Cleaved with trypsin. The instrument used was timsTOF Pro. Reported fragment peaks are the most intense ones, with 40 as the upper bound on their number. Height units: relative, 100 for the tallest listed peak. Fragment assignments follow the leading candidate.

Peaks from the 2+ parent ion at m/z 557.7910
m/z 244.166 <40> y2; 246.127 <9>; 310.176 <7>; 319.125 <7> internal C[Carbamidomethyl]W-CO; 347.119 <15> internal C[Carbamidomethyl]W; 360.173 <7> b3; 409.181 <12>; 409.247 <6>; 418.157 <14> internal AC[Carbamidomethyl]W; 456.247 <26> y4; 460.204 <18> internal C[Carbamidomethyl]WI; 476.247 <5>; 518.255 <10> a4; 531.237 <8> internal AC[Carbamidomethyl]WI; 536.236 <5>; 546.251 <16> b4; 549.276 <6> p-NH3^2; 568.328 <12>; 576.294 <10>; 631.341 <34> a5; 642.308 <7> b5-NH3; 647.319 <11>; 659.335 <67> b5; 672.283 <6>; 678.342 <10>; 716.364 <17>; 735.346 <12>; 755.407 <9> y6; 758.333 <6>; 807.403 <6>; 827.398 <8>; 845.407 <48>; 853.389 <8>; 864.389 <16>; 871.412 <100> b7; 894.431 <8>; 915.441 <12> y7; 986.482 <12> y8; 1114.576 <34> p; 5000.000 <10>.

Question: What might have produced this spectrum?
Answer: KAC[Carbamidomethyl]WIPDPK
Confidence in the match: 99%

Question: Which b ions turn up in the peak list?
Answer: b3, b4, b5 and b7.

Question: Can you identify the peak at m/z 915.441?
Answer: m/z: 915.441 | Ion: y7 | Description: the last 7 residues (CWIPDPK), charge 1+

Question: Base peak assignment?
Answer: Peak at m/z 871.412, assigned b7: the first 7 residues (KACWIPD), charge 1+.

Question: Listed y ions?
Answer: y2, y4, y6, y7 and y8.